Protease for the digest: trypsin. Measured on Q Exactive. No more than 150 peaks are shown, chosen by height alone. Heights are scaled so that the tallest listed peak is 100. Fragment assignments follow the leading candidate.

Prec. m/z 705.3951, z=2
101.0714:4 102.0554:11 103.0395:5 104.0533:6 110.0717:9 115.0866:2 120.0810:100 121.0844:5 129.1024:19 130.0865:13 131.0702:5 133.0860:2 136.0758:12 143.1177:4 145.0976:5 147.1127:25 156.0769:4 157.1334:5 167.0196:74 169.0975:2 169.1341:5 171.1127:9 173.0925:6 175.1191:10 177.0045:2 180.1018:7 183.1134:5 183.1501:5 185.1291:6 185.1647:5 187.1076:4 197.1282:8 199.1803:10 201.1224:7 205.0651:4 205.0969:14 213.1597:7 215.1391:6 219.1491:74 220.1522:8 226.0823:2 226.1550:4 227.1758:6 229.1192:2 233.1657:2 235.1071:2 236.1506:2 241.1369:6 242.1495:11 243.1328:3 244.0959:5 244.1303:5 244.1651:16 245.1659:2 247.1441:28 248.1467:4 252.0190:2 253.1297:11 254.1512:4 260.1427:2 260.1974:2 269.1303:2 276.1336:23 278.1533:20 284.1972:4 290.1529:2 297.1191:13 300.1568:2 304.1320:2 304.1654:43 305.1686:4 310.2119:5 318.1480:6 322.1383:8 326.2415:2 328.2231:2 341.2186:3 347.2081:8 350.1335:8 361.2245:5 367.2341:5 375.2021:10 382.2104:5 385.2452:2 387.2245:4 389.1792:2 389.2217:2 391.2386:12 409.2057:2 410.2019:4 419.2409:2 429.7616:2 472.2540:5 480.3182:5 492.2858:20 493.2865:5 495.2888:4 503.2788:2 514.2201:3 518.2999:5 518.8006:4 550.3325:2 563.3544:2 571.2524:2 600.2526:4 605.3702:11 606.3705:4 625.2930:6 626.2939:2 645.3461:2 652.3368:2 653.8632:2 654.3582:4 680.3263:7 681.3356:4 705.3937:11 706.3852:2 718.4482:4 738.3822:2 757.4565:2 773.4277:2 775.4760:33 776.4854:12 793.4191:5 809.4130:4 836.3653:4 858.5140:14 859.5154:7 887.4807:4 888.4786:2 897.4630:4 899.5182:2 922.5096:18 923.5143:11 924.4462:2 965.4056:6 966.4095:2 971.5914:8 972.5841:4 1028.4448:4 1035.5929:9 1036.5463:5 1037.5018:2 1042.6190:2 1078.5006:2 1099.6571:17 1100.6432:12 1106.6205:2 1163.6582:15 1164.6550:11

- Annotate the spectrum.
  y1 +K: 147.11
y2 +M: 278.15
y3 +L: 391.24
y4 +T: 492.29
y5 +L: 605.37
y6 +L: 718.45
y7 +G: 775.48
y8 +M(ox): 922.51
y9 +L: 1035.59
y9^2+: 518.30
y10 +A: 1106.62
y11 +G: 1163.66
b2 +VF: 247.14
b3 +G: 304.17
b4 +A: 375.20
y1-18: 129.10
y1-17: 130.09
y2-18: 260.14
y7-18: 757.46
y8-64: 858.51
y9-64: 971.59
y11-64: 1099.66
a2: 219.15
a4: 347.21
precursor^2+: 705.39
internal-GL-28: 143.12
internal-AL-28: 157.13
internal-GL: 171.11
internal-AL: 185.13
internal-LT-18: 197.13
internal-LL-28: 199.18
internal-M(ox)G: 205.07
internal-FG: 205.10
internal-LT: 215.14
internal-LL: 227.18
internal-GAL: 242.15
internal-FGA: 276.13
internal-GLL: 284.20
internal-LLT-18: 310.21
internal-LM(ox)G: 318.15
internal-LLT: 328.22
internal-GLLT: 385.25
immonium M: 104.05
immonium F: 120.08
immonium F 13C: 121.08
a2 13C: 220.15
b2 13C: 248.15
b3 13C: 305.17
y4 13C: 493.29
y9^2+ 13C: 518.80
y5 13C: 606.37
y7 13C: 776.49
y8-64 13C: 859.52
y8 13C: 923.51
y11 13C: 1164.66

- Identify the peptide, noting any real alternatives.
  VFGALM(ox)GLLTLMK (0.99)

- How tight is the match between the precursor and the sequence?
  Calculated m/z 705.3984 implies an error of -4.7 ppm.

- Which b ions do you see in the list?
  b2, b3 and b4.

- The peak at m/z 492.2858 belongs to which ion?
  m/z 492.2858, ion y4, the last 4 residues (TLMK), charge 1+.

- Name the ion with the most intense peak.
  The ion at m/z 120.0810 is immonium F, corresponding to the immonium ion of phenylalanine.